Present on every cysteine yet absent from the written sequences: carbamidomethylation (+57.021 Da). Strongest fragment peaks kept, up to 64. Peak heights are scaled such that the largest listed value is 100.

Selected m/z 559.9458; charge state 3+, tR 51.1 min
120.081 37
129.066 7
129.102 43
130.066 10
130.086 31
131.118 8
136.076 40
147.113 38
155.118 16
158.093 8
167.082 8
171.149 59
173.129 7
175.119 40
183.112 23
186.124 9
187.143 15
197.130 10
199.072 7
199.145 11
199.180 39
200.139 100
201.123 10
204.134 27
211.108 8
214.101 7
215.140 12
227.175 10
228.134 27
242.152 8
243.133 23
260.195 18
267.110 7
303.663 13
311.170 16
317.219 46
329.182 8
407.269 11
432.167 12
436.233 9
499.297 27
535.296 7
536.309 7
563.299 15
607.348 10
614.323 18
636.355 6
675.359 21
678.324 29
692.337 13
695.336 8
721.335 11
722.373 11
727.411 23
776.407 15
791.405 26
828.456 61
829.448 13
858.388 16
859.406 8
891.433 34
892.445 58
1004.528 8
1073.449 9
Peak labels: y1 +K = 147.113 | y2 +L = 260.195 | y3 +F = 407.269 | y3++ = 204.134 | y4 +E = 536.309 | y5 +A = 607.348 | y6 +D = 722.373 | b2 +VV = 199.145 | y1-H2O = 129.102 | y1-NH3 = 130.086 | a2 = 171.149 | int. CRD = 432.167 | immonium F = 120.081
Ranked matches: {"VVCRDPTQDAEFLK": "near certain"}
Modified residues: only the fixed ones | Matched intensity: 25% | Cleavages seen: 7 of 13 | Protein: Paraneoplastic antigen-like protein 8A (PNMA8A, Q86V59) | Stretches of unproven order: C3-Q8

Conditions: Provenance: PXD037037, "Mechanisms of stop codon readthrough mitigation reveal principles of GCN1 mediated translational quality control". Species listed for the study: Caenorhabditis elegans and Homo sapiens. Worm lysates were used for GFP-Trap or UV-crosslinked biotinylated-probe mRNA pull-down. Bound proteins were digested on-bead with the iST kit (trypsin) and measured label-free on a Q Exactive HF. Digestion: trypsin. The peptide ions were fragmented by HCD; the mass spectrometer was Q Exactive HF.